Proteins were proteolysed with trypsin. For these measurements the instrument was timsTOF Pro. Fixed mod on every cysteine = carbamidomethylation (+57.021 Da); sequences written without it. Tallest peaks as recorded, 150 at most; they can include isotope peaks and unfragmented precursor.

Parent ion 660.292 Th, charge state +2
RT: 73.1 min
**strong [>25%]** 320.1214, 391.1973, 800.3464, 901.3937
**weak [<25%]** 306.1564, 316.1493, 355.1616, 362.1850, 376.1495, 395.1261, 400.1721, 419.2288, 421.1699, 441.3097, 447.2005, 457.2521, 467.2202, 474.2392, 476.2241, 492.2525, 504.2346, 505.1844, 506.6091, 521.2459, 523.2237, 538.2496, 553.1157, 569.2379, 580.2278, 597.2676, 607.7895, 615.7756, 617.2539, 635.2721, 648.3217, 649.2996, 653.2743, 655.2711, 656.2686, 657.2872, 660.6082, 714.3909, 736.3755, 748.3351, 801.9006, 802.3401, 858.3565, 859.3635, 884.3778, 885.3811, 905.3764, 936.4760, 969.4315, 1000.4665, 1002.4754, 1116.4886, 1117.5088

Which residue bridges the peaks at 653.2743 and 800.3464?
The distance between the peaks is 147.0721, which fits the residue mass of phenylalanine (F), 147.0684.

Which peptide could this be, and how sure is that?
GFDVTFDTMMR (almost certain, 99%)

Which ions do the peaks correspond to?
306.1564 -> y2; 316.1493 -> internal DVT; 320.1214 -> b3; 538.2496 -> y4; 635.2721 -> y5-H2O; 649.2996 -> b6-H2O; 653.2743 -> y5; 800.3464 -> y6; 884.3778 -> y7-NH3; 901.3937 -> y7; 1000.4665 -> y8